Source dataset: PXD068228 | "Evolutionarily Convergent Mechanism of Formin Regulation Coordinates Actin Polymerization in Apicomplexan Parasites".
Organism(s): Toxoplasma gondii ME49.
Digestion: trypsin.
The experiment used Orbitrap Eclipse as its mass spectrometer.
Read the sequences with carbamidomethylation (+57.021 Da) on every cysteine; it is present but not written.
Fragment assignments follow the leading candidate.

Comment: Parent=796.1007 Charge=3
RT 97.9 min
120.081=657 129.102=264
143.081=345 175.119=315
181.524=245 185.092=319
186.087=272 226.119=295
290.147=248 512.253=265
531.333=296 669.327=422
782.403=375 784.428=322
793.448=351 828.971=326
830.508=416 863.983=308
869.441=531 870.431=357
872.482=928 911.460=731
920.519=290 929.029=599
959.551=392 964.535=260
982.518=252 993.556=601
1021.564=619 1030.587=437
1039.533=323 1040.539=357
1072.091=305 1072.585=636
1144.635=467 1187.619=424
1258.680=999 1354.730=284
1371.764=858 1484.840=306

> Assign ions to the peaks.
175.119 y1 +R; 290.147 y2 +D; 531.333 y4 +LK; 830.508 y7 +SVI; 959.551 y8 +E; 1030.587 y9 +A; 1144.635 y10 +N; 1258.680 y11 +N; 1371.764 y12 +L; 1484.840 y13 +I; 793.448 y14^2 +T; 828.971 y15^2 +A; 872.482 y16^2 +S; 929.029 y17^2 +I; 964.535 y18^2 +A; 1021.564 y20^2 +GG; 1072.091 y21^2 +T; 143.081 b2 +AA; 1354.730 y12-17; 920.519 y17-17^2; 226.119 b3-18; 512.253 b7-18; 186.087 int. NA; 1072.585 y21^2 isotope

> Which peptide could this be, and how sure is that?
AATTGGAISATILNNAESVILKDR (prob. 99%)

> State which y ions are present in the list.
y1, y2, y4, y7, y8, y9, y10, y11, y12, y13, y14, y15, y16, y17, y18, y20 and y21.